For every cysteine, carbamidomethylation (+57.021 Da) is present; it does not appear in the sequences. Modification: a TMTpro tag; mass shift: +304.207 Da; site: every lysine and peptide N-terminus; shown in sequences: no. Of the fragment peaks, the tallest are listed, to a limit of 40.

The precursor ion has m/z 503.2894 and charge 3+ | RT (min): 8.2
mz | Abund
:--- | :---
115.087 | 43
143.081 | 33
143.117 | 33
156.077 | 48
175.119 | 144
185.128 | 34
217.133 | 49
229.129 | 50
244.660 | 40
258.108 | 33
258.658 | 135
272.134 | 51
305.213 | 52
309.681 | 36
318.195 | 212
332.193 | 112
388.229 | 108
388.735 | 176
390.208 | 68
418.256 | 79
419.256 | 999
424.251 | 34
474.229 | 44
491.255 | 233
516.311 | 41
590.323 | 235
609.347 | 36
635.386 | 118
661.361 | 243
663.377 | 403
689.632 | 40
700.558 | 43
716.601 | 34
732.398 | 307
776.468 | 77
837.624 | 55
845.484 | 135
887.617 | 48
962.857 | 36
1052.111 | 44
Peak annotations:
mz,ion
175.119,y1
390.208,y3
491.255,y4
590.323,y5
661.361,y6
732.398,y7
845.484,y8
419.256,b1
516.311,b2
663.377,b3
776.468,b4
272.134,y2-17
474.229,y4-17
635.386,a3
115.087,int(AA-28)
143.081,int(AA)
185.128,int(LA)
305.213,tag ion
Ranked matches:
- NPFLAAVTTNR (secure, 99%)
Mods: only the fixed ones
Elemental formula: C61[13C]7H111N17[15N]2O19
Mass error: -1.0 ppm
Explained intensity: 69%
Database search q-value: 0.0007
From protein: NADPH--cytochrome P450 reductase (POR, P16435)
Organism: Homo sapiens
Residues whose order the peaks leave open: T9-N10

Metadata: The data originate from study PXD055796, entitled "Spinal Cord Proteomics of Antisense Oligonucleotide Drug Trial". Species of origin: Homo sapiens. The sample: run type: fraction series; material: spinal cord tissue; extract: high-pH reversed-phase peptide fraction; fraction: 23. The protease used was trypsin. Instrument used: Orbitrap Astral. Fragmentation used: HCD.